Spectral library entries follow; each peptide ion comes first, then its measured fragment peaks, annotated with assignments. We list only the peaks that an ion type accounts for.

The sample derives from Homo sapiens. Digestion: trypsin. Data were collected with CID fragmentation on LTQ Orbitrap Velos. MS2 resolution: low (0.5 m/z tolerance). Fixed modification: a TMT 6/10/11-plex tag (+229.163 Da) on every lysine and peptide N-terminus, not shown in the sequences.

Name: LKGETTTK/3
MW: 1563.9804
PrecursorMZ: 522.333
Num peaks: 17
343.3 9 b1
350.9 16 b2^2+
376.3 30 y1
444.0 100 b4^2+
477.4 31 y2
478.4 7 y2 isotope
494.3 16 b5^2+
544.9 25 b6^2+
578.4 22 y3
579.4 5 y3 isotope
612.1 54 y7^2+
679.5 40 y4
680.4 16 y4 isotope
682.6 25 b2-H2O
865.4 11 y6
886.6 7 b4
887.6 5 b4 isotope
Chance of being right: 99%